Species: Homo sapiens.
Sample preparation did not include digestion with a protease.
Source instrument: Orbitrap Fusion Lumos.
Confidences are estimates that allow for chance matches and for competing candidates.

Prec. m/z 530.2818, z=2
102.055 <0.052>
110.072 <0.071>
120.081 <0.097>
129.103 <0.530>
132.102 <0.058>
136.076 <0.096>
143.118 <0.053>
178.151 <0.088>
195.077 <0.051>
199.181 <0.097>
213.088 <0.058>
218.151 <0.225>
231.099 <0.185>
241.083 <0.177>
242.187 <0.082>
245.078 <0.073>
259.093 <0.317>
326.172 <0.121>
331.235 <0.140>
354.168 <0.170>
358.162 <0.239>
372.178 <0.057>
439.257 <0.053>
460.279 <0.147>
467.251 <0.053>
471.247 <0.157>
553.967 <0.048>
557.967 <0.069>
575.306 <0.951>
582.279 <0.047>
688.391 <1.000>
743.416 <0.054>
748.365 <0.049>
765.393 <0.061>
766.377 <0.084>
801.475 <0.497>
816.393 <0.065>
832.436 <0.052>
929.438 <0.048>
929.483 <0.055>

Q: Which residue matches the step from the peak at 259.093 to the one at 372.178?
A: The gap amounts to 113.085; the matching residue is leucine or isoleucine (L/I) at residue mass 113.084.

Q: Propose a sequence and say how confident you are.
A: EEIIDELKA
Estimated confidence: very strong, 99%

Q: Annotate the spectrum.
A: a1 = 102.055; y2 = 218.151; a2 = 231.099; b2-H2O = 241.083; internal LK = 242.187; internal DE = 245.078; b2 = 259.093; y3 = 331.235; b3-H2O = 354.168; internal IDE = 358.162; b3 = 372.178; y4 = 460.279; b4-H2O = 467.251; internal EIID = 471.247; y5 = 575.306; b5-H2O = 582.279; y6 = 688.391; y7 = 801.475

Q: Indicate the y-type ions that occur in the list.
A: y2, y3, y4, y5, y6 and y7.